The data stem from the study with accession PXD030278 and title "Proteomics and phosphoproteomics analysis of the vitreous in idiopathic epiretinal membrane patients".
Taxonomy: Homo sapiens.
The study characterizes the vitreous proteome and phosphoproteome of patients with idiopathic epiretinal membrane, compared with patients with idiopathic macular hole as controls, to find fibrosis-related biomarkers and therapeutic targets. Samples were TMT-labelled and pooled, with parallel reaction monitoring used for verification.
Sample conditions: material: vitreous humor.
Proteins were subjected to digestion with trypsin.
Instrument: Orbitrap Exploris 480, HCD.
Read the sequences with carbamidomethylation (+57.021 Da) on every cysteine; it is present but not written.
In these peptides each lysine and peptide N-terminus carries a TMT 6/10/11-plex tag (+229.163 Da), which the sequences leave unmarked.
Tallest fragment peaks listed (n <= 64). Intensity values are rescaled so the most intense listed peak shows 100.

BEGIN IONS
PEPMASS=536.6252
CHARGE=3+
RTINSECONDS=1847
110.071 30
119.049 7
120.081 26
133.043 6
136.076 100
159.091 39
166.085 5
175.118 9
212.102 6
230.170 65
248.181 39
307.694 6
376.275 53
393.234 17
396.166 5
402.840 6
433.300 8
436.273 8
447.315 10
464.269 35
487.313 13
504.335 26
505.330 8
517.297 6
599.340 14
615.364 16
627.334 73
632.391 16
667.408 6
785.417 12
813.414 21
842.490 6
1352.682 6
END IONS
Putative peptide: YAYWYQQK - confident, 99%
Formula: C73[13C]8H112N14[15N]2O18
Calculated monoisotopic mass: 1606.8550 Da
Share of listed intensity explained: 72%
Cleavages seen: 7 of 7
Stretches of unproven order: none
Identified fragments:
- imm Y, 136.076
- b3+, 627.334
- tag ion, 230.170
- y1+, 376.275
- imm W, 159.091
- b2+, 464.269
- y2+, 504.335
- b4+, 813.414
- b1+, 393.234
- y3+, 632.391
- y3-NH3+, 615.364
- a3+, 599.340
- y2-NH3+, 487.313
- a4+, 785.417
- a2+, 436.273